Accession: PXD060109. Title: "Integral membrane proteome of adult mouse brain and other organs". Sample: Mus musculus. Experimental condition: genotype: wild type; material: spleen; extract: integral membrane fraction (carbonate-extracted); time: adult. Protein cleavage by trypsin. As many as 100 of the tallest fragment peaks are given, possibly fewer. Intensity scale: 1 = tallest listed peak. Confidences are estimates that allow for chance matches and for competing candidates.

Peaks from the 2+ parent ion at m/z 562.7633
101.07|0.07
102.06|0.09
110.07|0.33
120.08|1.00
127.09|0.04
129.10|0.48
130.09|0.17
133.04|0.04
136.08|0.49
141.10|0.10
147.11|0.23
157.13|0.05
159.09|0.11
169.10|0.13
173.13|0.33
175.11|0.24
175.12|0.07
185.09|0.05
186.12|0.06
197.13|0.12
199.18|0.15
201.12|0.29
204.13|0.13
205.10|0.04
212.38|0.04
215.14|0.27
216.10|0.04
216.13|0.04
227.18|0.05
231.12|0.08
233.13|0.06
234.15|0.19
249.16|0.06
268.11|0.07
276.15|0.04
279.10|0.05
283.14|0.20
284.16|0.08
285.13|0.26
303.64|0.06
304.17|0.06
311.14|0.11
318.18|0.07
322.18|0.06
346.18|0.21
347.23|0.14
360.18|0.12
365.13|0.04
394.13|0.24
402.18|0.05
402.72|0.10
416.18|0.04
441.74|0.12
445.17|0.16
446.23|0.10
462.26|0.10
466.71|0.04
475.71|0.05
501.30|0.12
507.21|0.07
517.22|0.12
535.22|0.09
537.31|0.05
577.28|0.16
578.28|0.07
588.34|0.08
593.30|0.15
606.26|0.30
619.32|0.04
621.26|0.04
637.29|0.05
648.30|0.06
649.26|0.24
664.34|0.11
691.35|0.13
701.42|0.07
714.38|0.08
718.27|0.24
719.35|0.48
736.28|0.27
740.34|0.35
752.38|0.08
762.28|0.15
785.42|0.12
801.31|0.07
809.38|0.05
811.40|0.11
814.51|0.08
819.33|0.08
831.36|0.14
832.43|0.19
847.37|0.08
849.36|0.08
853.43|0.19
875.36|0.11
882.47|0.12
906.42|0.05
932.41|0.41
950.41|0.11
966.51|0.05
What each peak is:
175.11	y2
276.15	y3
285.13	b2
445.17	b3
649.26	b5
736.28	b6
849.36	b7
950.41	b8
475.71	b8 2+
718.27	b6-H2O
831.36	b7-H2O
416.18	b7-H2O 2+
932.41	b8-H2O
466.71	b8-H2O 2+
621.26	a5
365.13	internal-C[Carbamidomethyl]GF
110.07	immonium H
120.08	immonium F
133.04	immonium C(cam)
ID: FHC[Carbamidomethyl]GFSITVG
Reliability: confident
Mods: carbamidomethylation on C3
Calculated monoisotopic mass: 1123.5121 Da
Mass error: -0.0 ppm
Explained intensity: 27%
Backbone bonds with an ion: 6 of 9
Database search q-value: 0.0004
Taxon: Mus musculus
Observed mass: 1123.512 Da
Residues whose order the peaks leave open: F1-H2, G4-F5, V9-G10